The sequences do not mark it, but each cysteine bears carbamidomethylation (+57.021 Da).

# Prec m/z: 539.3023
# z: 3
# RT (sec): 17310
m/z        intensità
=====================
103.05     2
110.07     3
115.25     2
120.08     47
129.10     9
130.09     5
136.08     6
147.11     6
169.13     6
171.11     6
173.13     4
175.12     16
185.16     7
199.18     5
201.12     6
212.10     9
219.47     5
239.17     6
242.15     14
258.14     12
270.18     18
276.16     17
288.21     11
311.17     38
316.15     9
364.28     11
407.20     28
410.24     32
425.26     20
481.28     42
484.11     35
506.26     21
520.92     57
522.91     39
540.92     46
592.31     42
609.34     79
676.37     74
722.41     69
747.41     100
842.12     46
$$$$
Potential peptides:
1. NPVVAQLFAGIVMEK 99%
Mods: none
Elemental formula: C74H122N18O20S
Calculated monoisotopic mass: 1614.8803 Da
Matched intensity: 66%
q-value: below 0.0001
Source protein: Myosin-A (O00934)
Marked peaks:
147.11  y(1)
276.16  y(2)
407.20  y(3)
506.26  y(4)
676.37  y(6)
747.41  y(7)
212.10  b(2)
311.17  b(3)
410.24  b(4)
481.28  b(5)
609.34  b(6)
722.41  b(7)
129.10  y(1)-H2O
130.09  y(1)-NH3
258.14  y(2)-H2O
592.31  b(6)-NH3
171.11  int(VA)
242.15  int(QL)
270.18  int(VVA)
120.08  imm. F

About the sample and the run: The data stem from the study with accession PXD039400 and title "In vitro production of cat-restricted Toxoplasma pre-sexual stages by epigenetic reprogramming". Species in the dataset: Homo sapiens and Toxoplasma gondii RH. The sample: strain: RH AP2XII-1 mAID / AP2XI-2 mAID; material: infected human foreskin fibroblast cells; genotype: AP2XII-1 and AP2XI-2 conditional double knockdown (auxin-inducible degron); treatment: indole-3-acetic acid (AP2 depletion); time: 48 h; medium: DMEM with 10% fetal bovine serum. Proteolytic enzyme: trypsin. MS instrument: Q Exactive HF.